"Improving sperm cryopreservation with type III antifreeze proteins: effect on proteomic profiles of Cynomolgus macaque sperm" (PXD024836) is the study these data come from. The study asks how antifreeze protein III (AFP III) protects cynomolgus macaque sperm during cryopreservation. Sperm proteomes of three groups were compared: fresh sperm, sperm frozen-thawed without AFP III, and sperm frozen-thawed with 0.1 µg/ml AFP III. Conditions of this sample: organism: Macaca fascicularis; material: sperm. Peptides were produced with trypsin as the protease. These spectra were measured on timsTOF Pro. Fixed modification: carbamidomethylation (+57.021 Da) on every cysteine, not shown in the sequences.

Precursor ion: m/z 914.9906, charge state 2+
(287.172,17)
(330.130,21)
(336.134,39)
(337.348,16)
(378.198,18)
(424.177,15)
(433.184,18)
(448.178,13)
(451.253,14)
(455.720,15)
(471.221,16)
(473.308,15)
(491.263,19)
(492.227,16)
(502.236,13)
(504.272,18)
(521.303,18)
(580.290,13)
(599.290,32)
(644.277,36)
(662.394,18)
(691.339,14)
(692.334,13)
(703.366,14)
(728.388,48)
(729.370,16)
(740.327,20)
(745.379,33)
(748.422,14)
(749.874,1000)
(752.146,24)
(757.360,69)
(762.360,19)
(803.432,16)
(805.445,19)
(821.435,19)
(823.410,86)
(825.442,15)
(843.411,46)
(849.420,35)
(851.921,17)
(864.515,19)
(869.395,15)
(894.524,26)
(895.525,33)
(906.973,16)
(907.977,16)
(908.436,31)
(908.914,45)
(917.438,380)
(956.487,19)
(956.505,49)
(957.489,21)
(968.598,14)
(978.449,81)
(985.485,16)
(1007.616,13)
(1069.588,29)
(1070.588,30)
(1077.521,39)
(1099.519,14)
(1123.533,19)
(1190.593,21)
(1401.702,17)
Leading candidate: YGLHQDFPSVVLVGLGK
Posterior probability: 35%
Other contenders: GGPGGELPRGPQAGLGPRR (prob. 10%)
Peak assignments under the best match: 728.39 is b13(2+) | 599.29 is b5 | 473.31 is y5 | 748.42 is y14(2+) | 968.60 is y10